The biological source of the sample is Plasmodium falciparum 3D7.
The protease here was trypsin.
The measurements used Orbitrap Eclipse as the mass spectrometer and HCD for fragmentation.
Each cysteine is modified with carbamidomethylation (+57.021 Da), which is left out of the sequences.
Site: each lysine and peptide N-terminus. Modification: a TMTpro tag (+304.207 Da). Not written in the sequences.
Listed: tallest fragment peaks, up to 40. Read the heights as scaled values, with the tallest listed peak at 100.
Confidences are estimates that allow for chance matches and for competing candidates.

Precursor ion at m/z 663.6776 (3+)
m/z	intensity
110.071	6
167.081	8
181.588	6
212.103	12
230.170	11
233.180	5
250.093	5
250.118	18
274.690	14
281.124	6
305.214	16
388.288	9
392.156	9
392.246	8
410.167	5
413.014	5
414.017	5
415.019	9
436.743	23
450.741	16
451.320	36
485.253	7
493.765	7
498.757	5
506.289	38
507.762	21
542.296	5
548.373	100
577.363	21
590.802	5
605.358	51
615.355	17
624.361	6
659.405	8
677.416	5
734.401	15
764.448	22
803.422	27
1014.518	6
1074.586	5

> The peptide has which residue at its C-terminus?
Lysine, i.e. K.

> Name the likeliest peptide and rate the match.
SNVES(+79.97)PNISEPK
Estimated probability: 99%

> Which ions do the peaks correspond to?
- 548.37: y2
- 605.36: b3
- 506.29: b2
- 451.32: y1
- 803.42: b5-H3PO4
- 764.45: y4
- 577.36: a3
- 305.21: intact tag
- 734.40: b4
- 274.69: y2(2+)
- 212.10: int PN
- 392.25: b1
- 659.41: y3-H2O
- 1014.52: b7-H3PO4
- 677.42: y3

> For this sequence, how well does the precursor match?
Since the calculated m/z is 663.6777, the error works out to -0.2 ppm.

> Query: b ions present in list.
b1, b2, b3 and b4.

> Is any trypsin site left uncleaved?
Zero.